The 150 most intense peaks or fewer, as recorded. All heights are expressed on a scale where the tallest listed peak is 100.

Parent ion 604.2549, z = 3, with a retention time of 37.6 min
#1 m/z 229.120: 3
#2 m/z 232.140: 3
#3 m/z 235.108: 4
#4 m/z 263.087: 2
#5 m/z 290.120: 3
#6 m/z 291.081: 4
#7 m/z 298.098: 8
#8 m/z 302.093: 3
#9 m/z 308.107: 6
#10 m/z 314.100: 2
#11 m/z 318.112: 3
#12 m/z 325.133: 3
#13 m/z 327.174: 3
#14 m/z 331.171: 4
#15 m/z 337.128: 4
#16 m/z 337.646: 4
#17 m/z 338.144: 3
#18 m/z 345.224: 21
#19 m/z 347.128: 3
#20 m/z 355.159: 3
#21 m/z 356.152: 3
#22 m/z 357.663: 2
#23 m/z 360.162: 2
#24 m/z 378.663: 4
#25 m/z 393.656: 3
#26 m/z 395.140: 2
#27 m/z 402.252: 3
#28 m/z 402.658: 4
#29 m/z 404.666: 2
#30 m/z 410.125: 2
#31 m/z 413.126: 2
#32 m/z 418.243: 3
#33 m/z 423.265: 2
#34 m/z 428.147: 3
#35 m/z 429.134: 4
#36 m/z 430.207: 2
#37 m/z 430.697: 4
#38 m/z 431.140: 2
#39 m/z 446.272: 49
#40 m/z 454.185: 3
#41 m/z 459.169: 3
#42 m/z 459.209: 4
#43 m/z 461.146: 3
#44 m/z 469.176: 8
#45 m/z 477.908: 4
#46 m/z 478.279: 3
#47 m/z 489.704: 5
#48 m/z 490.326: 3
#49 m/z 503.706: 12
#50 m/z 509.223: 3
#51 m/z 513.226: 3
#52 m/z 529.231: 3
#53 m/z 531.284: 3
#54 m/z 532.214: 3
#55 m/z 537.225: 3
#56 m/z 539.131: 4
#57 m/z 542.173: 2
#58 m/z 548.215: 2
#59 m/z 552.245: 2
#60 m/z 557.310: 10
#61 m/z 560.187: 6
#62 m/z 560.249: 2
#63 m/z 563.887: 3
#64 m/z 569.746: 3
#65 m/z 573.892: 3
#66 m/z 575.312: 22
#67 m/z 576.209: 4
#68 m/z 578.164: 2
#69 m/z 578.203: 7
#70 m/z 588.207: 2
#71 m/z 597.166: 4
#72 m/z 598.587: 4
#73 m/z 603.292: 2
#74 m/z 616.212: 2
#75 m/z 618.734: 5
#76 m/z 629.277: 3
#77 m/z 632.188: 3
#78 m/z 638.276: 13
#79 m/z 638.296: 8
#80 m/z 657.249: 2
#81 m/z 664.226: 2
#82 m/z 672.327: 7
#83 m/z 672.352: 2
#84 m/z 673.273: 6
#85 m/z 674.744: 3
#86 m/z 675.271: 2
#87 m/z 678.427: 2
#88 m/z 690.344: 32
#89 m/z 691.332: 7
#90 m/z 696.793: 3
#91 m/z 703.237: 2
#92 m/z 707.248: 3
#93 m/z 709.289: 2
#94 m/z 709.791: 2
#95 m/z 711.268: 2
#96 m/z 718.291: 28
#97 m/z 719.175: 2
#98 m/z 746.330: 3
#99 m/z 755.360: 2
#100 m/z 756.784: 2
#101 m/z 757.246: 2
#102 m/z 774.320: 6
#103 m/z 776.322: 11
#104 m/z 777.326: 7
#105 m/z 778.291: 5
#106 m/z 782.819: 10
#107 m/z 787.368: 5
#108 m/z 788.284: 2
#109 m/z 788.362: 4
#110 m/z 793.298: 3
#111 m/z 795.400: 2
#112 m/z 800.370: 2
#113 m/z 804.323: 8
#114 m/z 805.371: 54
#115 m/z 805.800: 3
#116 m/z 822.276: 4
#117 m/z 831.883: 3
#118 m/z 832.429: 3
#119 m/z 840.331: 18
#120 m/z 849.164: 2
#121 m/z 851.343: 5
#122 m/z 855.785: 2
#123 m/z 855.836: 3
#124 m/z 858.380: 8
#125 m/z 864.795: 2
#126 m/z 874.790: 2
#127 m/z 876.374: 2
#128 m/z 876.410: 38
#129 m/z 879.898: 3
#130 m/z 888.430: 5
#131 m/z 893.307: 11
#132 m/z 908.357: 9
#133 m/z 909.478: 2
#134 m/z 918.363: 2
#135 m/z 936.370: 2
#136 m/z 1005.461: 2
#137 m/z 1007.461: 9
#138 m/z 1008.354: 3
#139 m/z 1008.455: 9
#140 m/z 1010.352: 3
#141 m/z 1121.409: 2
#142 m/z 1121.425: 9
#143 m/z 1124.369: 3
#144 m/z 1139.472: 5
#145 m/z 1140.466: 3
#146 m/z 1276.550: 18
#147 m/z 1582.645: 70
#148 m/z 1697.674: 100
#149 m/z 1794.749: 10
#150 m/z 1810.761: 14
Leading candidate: IDFC(cam)HMMADDETLGR
Reliability: high, 99%
Other possibilities: nothing close
Modifications: carbamidomethylation on C4; Calculated mass: 1809.7484 Da; Share of listed intensity explained: 63%; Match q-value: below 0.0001; Species: Caulobacter vibrioides; Precursor neutral mass: 1809.743 Da
Explained peaks: y14 (1697.674); y13 (1582.645); y7 (805.371); y4 (446.272); y8 (876.410); y6 (690.344); y12(2+) (718.291); y5 (575.312); y3 (345.224); y14-18(2+) (840.331); parent (1810.761); y11(2+) (638.276); b8(2+) (503.706); a6 (776.322); y13-18(2+) (782.819); y5-18 (557.310); y9+i (1008.455); b9 (1121.425); y9 (1007.461); b6 (804.323); y8-18 (858.380); int. C(cam)H (298.098); y6-18 (672.327); a6+i (777.326); int. FC(cam) (308.107); b5 (673.273); y7-18 (787.368); b10(2+) (618.734); b6(2+) (402.658); int. FC(cam)HM (576.209); parent-17(3+) (598.587); int. DETL (459.209); b6-18(2+) (393.656); b2 (229.120); y11-18(2+) (629.277); y2 (232.140); int. MAD (318.112); b7-18(2+) (459.169); y10(2+) (569.746); int. MM (263.087); y12-17(2+) (709.791); int. ADDE (431.140); y12-18(2+) (709.289)

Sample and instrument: In terms of species, the sample is from Caulobacter vibrioides NA1000. Experimental condition: strain: NA1000; material: whole cells. Digestion enzyme: trypsin. Instrument of acquisition: timsTOF Pro.